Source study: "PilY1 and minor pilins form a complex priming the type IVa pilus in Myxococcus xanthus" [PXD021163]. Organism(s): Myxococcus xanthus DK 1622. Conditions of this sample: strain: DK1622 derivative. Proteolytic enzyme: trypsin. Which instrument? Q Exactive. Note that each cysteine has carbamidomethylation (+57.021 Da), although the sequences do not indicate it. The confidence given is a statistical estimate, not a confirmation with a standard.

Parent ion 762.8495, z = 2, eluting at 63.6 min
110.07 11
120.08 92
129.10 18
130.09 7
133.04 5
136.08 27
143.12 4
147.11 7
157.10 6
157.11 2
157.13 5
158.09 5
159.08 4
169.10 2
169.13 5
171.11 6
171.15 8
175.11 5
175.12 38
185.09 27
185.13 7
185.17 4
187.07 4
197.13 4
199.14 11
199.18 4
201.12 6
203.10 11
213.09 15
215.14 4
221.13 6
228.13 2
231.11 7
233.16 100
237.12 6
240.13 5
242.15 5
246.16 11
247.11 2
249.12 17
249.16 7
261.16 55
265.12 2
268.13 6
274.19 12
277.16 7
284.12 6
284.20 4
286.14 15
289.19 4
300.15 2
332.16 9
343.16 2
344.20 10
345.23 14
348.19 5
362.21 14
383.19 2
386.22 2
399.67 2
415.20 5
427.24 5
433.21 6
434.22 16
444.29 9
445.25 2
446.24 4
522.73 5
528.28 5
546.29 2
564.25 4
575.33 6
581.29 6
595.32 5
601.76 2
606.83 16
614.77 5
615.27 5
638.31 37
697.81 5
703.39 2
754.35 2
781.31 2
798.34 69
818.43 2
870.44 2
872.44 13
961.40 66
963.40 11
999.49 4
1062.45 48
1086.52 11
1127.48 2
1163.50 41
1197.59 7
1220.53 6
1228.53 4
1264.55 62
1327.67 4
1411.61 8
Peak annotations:
y_1 +R: 175.12
y_2 +V: 274.19
y_3 +C: 434.22
y_4 +F: 581.29
y_5 +G: 638.31
y_6 +C: 798.34
y_6²⁺: 399.67
y_7 +Y: 961.40
y_8 +T: 1062.45
y_9 +T: 1163.50
y_10 +T: 1264.55
y_11 +F: 1411.61
b_2 +IF: 261.16
b_3 +T: 362.21
y_1-H2O: 157.11
y_1-NH3: 158.09
y_6-NH3: 781.31
y_8-H2O²⁺: 522.73
b_3-H2O: 344.20
b_4-H2O: 445.25
b_5-H2O: 546.29
a_2: 233.16
internal-TT-CO: 175.11
internal-TT-H2O: 185.09
internal-TT: 203.10
internal-FT-CO: 221.13
internal-FT-H2O: 231.11
internal-TY-CO: 237.12
internal-FT: 249.12
internal-TY: 265.12
imm F: 120.08
imm C(cam): 133.04
imm Y: 136.08
Putative IDs:
1. IFTTTYCGFCVR	very strong
Chemical formula: C68H101N17O19S2
Mass error: -3.7 ppm
Bond coverage: 11 of 11
Organism: Myxococcus xanthus
Measured neutral mass: 1523.684 Da
Order taken from the database: none